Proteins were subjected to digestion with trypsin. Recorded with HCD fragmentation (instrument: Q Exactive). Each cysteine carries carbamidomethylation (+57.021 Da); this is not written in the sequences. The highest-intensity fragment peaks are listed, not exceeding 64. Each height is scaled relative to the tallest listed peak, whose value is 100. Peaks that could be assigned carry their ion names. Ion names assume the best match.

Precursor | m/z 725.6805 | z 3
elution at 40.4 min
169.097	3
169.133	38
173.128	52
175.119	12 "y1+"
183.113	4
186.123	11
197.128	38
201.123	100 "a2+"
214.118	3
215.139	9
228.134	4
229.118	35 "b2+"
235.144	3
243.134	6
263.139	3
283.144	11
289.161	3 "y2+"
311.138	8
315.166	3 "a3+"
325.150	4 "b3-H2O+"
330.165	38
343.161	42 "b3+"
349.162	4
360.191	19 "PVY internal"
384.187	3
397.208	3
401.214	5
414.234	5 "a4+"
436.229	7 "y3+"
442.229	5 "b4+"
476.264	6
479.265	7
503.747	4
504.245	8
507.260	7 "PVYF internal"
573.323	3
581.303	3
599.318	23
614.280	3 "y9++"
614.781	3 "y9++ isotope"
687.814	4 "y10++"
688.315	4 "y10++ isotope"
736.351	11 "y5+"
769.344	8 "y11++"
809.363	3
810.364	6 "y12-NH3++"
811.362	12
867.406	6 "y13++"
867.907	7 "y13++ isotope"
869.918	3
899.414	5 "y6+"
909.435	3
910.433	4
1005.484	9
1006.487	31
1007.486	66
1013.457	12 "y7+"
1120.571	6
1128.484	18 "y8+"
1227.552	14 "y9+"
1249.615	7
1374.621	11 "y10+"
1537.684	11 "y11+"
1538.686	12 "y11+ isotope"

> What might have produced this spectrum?
DLNVPVYFVDNYHYFNR
Chance of being right: 0.99
Probable co-eluting peptide: SIELPVSMDMLGR/2 at m/z 724.37, with b3+ = 330.165 | y4+ = 476.264 | y7+ = 809.363 | y9+ = 1005.484